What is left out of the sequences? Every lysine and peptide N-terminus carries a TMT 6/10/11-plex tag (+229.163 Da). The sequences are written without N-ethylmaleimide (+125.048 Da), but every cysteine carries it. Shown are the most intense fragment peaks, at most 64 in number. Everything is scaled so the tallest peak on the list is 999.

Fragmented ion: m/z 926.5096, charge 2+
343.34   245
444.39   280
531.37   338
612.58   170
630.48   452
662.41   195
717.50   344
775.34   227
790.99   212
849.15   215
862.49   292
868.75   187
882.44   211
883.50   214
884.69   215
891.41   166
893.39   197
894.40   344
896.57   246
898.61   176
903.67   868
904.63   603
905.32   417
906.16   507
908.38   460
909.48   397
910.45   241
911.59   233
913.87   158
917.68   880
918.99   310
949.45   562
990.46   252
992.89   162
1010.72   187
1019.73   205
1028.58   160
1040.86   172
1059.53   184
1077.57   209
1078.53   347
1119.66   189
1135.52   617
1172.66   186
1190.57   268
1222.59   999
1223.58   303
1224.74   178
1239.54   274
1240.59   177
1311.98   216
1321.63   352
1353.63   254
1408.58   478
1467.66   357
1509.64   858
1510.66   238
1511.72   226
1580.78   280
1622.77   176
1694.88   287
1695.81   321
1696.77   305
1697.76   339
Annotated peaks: {"343.34": "b1", "444.39": "b2", "531.37": "b3", "630.48": "b4", "662.41": "y5", "717.50": "b5", "775.34": "y6", "862.49": "y7", "903.67": "b7", "904.63": "b7 isotope", "917.68": "p-H2O++", "949.45": "y8", "990.46": "b8", "1059.53": "b9-H2O", "1077.57": "b9", "1078.53": "y9", "1135.52": "y10", "1172.66": "b10-H2O", "1190.57": "b10", "1222.59": "y11", "1223.58": "y11 isotope", "1321.63": "y12", "1353.63": "b11", "1408.58": "y13", "1467.66": "b12", "1509.64": "y14", "1510.66": "y14 isotope", "1580.78": "b13"}
Peptide matches:
* LTSVSGESSLYNLPR, probability 0.99
Cleavages seen: 13 of 14
Species: Mus musculus
Observed mass: 1851.005 Da
Order not fixed by the main ion series: P14-R15

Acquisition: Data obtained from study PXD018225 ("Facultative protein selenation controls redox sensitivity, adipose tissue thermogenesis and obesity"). The origin of the sample is Mus musculus. The study developed a mass spectrometric method to detect selenium incorporated into proteins in place of sulfur, focusing on thermogenic adipose tissue in mice. It examined facultative selenocysteine incorporation at cysteine sites such as UCP1 C253 and the effect of dietary selenium supplementation. The protein sample was treated with trypsin for digestion. The instrument in this experiment was LTQ Orbitrap Velos; ions were fragmented by CID. Low-resolution MS/MS; allow 0.5 m/z on fragment masses.